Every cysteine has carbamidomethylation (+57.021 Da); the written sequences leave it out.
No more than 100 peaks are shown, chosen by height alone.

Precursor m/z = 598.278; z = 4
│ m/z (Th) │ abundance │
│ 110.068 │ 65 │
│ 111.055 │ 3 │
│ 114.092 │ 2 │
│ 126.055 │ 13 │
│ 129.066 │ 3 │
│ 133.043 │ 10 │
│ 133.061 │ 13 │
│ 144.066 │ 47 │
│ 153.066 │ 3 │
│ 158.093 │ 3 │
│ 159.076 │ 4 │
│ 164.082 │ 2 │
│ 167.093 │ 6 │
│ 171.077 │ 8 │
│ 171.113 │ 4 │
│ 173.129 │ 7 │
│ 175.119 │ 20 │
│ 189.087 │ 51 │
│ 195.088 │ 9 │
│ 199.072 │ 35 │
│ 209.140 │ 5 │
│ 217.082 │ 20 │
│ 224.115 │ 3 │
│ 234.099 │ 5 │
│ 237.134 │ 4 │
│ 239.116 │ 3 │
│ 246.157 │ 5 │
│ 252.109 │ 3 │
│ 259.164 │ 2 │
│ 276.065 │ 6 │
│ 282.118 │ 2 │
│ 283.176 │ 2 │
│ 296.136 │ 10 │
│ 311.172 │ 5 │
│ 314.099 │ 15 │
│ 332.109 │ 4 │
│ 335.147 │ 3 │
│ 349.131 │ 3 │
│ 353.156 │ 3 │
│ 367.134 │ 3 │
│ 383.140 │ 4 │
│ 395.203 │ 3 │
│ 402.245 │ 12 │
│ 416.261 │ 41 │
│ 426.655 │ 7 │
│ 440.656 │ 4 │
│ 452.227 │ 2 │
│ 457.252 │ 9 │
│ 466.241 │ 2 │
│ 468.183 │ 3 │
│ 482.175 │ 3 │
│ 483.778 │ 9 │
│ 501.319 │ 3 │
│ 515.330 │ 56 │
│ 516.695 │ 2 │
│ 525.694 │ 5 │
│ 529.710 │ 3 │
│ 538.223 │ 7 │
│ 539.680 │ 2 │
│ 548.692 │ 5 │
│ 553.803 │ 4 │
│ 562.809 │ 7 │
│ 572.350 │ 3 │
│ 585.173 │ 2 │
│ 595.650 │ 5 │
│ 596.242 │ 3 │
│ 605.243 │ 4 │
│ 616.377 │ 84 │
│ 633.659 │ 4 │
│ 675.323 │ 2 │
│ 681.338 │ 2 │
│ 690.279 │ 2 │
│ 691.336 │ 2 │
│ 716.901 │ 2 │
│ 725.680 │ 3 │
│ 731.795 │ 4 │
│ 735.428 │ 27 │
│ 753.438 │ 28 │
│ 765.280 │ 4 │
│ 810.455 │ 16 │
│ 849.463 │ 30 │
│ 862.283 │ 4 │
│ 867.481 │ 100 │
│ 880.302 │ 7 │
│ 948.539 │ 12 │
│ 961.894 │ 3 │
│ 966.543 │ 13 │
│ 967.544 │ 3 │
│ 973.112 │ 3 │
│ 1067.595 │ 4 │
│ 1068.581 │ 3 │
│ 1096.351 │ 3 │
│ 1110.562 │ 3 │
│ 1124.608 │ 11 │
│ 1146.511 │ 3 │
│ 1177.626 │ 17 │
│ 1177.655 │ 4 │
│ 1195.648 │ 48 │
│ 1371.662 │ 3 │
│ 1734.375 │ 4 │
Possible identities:
1. DTDCN[Deamidated]GHGTHVAGTVGGHTVGIAR | 0.90
Modified residues: deamidation on N5; Elemental formula: C96H152N34O36S; Protein: Peptidase S8 and S53 subtilisin kexin sedolisin, putative (ACA1_222700, L8GS49); Residues: 187-210; Observed mass: 2389.083 Da; Order not fixed by the main ion series: D1-T2, N5-H10, G21-I22
Explained peaks: 175.119 (y1+ +R), 246.157 (y2+ +A), 416.261 (y4+ +GI), 515.330 (y5+ +V), 616.377 (y6+ +T), 753.438 (y7+ +H), 810.455 (y8+ +G), 867.481 (y9+ +G), 966.543 (y10+ +V), 483.778 (y10++), 1067.595 (y11+ +T), 1124.608 (y12+ +G), 562.809 (y12++), 1195.648 (y13+ +A), 633.659 (y20+++), 217.082 (b2+ +DT), 332.109 (b3+ +D), 548.692 (b10++), 158.093 (y1-NH3+), 735.428 (y7-H2O+), 849.463 (y9-H2O+), 948.539 (y10-H2O+), 553.803 (y12-H2O++), 1177.655 (y13-H2O+), 199.072 (b2-H2O+), 314.099 (b3-H2O+), 539.680 (b10-H2O++), 189.087 (a2+), 129.066 (internal AG), 159.076 (internal GT), 167.093 (internal GH-CO), 171.113 (internal VA), 195.088 (internal GH), 209.140 (internal HV-CO), 237.134 (internal HV), 239.116 (internal TH), 252.109 (internal GHG), 276.065 (internal DC), 296.136 (internal HGT), 353.156 (internal GHGT), 367.134 (internal N[Deamidated]GHG), 395.203 (internal GTHV), 110.068 (Imm-H), 133.043 (Imm-C(cam)), 967.544 (y10+ 13C)

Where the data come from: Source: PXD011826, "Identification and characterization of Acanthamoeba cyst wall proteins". Species: Acanthamoeba castellanii str. Neff. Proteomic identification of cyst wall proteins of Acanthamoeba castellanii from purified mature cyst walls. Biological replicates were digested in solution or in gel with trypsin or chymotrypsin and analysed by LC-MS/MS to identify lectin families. Conditions of this sample: strain: Neff; material: purified mature cyst walls. Peptides were generated by digestion with trypsin.